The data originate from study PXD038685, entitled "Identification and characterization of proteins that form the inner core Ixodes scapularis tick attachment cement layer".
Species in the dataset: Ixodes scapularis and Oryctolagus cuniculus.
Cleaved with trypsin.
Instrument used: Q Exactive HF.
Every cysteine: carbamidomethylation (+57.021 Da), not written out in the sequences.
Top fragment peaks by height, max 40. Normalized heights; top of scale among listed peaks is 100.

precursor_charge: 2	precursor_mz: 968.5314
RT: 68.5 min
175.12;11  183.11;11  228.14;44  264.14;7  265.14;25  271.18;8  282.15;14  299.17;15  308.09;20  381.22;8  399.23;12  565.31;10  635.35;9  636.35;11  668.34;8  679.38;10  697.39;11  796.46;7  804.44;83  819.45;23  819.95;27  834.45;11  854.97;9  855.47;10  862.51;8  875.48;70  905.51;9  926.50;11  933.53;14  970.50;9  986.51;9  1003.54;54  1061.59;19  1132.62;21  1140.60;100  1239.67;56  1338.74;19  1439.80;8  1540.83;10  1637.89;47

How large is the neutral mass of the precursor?
Neutral mass = 2 × (m/z − 1.00728) = 1935.048 Da.

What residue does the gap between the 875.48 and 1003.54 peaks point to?
Spacing 128.06 -> glutamine (Q), residue mass 128.06.

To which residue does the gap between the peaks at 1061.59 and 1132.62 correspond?
Gap 71.03: alanine (A), residue mass 71.04.

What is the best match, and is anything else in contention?
GAVAPTTVVHQAPAAYNLR (0.99)

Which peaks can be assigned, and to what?
| m/z | ion |
|---|---|
| 175.12 | y1 |
| 228.14 | b3 |
| 271.18 | y2-NH3 |
| 299.17 | b4 |
| 399.23 | PTTV internal |
| 565.31 | y4 |
| 635.35 | PTTVVH internal |
| 636.35 | y5 |
| 679.38 | b8-H2O |
| 697.39 | b8 |
| 796.46 | b9 |
| 804.44 | y7 |
| 819.45 | y15²⁺ |
| 819.95 | y15²⁺ M+1 |
| 854.97 | y16²⁺ |
| 855.47 | y16²⁺ M+1 |
| 875.48 | y8 |
| 933.53 | b10 |
| 986.51 | y9-NH3 |
| 1003.54 | y9 |
| 1061.59 | b11 |
| 1132.62 | b12 |
| 1140.60 | y10 |
| 1239.67 | y11 |
| 1338.74 | y12 |
| 1540.83 | y14 |
| 1637.89 | y15 |

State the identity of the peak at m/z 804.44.
m/z 804.44, ion y7, the last 7 residues (PAAYNLR), charge 1+.